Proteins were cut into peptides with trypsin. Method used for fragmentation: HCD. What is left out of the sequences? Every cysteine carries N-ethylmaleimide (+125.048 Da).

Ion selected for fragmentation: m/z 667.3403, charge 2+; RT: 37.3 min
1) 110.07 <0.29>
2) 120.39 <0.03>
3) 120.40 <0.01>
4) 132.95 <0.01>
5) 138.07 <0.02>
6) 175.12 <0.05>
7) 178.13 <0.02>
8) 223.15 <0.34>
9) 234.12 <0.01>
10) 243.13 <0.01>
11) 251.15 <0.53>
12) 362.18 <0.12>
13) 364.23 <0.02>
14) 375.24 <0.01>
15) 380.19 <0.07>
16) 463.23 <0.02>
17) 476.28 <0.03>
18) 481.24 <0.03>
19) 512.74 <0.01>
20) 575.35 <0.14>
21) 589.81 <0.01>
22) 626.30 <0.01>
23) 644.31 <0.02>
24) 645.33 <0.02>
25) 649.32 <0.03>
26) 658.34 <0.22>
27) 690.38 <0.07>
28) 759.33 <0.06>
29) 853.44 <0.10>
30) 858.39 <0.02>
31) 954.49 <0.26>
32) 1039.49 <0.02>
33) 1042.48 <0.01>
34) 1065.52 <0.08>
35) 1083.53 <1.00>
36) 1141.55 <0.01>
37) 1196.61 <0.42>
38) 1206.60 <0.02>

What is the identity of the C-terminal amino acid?
Arginine, symbol R.

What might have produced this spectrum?
1) HLETYDVTTVR (prob. 99%)

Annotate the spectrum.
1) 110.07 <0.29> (immonium H)
2) 120.39 <0.03> (unknown)
3) 120.40 <0.01> (unknown)
4) 132.95 <0.01> (unknown)
5) 138.07 <0.02> (unknown)
6) 175.12 <0.05> (y1)
7) 178.13 <0.02> (unknown)
8) 223.15 <0.34> (a2)
9) 234.12 <0.01> (unknown)
10) 243.13 <0.01> (int(LE))
11) 251.15 <0.53> (b2)
12) 362.18 <0.12> (b3-H2O)
13) 364.23 <0.02> (unknown)
14) 375.24 <0.01> (y3)
15) 380.19 <0.07> (b3)
16) 463.23 <0.02> (b4-H2O)
17) 476.28 <0.03> (y4)
18) 481.24 <0.03> (b4)
19) 512.74 <0.01> (unknown)
20) 575.35 <0.14> (y5)
21) 589.81 <0.01> (y10-H2O^2)
22) 626.30 <0.01> (b5-H2O)
23) 644.31 <0.02> (b5)
24) 645.33 <0.02> (unknown)
25) 649.32 <0.03> (unknown)
26) 658.34 <0.22> (prec-H2O^2)
27) 690.38 <0.07> (y6)
28) 759.33 <0.06> (b6)
29) 853.44 <0.10> (y7)
30) 858.39 <0.02> (b7)
31) 954.49 <0.26> (y8)
32) 1039.49 <0.02> (unknown)
33) 1042.48 <0.01> (b9-H2O)
34) 1065.52 <0.08> (y9-H2O)
35) 1083.53 <1.00> (y9)
36) 1141.55 <0.01> (b10-H2O)
37) 1196.61 <0.42> (y10)
38) 1206.60 <0.02> (unknown)

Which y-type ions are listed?
y1, y3, y4, y5, y6, y7, y8, y9 and y10.

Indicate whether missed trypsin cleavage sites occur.
None were missed.

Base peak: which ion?
It is y9 at m/z 1083.53: the last 9 residues (ETYDVTTVR), charge 1+.

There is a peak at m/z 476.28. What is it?
m/z 476.28 is due to y4, that is, the last 4 residues (TTVR), charge 1+.